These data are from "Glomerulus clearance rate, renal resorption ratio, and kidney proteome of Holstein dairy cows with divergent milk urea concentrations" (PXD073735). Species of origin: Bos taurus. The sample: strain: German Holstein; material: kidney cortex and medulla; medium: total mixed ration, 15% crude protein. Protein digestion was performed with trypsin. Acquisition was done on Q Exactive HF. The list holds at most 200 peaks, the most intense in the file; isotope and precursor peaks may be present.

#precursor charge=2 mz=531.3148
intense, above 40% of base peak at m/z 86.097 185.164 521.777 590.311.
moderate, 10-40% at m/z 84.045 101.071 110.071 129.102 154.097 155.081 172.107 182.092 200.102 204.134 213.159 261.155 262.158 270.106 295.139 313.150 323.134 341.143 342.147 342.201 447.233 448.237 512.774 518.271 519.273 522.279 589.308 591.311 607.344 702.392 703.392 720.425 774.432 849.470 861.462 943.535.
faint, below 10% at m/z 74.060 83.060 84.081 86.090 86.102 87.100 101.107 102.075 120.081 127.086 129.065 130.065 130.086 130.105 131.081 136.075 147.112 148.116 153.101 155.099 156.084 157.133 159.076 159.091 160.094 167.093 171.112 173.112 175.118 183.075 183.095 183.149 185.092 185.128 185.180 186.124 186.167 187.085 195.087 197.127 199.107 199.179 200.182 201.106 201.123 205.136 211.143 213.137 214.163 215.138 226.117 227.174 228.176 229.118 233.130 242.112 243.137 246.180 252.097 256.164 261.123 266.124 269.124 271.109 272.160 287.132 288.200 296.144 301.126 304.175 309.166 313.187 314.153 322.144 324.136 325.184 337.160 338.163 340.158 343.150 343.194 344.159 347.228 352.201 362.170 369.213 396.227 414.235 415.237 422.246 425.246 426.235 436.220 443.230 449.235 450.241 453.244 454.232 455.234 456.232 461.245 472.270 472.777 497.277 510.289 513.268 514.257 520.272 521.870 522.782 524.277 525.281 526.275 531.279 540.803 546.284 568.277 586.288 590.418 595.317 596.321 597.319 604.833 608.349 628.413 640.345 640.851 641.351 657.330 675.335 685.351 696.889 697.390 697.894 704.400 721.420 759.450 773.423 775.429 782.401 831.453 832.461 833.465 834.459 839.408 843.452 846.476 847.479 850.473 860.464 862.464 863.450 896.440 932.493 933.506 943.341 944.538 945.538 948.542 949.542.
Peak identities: [(74.060, "Imm-T"), (84.045, "Imm-E-H2O"), (84.081, "Imm-K-NH3"), (86.097, "Imm-L/I"), (87.100, "Imm-L/I 13C"), (101.107, "Imm-K"), (129.102, "y1-H2O"), (130.086, "y1-NH3"), (130.105, "y1-H2O 13C"), (136.075, "Imm-Y"), (147.112, "y1"), (148.116, "y1 13C"), (185.164, "a2"), (186.167, "a2 13C"), (213.159, "b2"), (214.163, "b2 13C"), (246.180, "y2"), (304.175, "y5^2"), (342.201, "b3"), (344.159, "PYT-H2O internal"), (347.228, "y3"), (352.201, "y6-NH3^2"), (362.170, "PYT internal"), (510.289, "y4"), (590.311, "y5-NH3"), (591.311, "y5-NH3 13C"), (607.344, "y5"), (608.349, "y5 13C"), (697.390, "b6-H2O"), (720.425, "y6"), (831.453, "y7-H2O"), (832.461, "y7-H2O 13C"), (833.465, "y7-H2O 13C2"), (849.470, "y7"), (850.473, "y7 13C"), (948.542, "y8"), (949.542, "y8 13C")]
Peptide: LVELPYTVK
Match probability: 99%
Modified residues: none
Theoretical neutral mass: 1060.6168 Da
Matched intensity: 33%
Protein match: tRNA N6-adenosine threonylcarbamoyltransferase (OSGEP, Q0VCI1)
Measured neutral mass: 1060.615 Da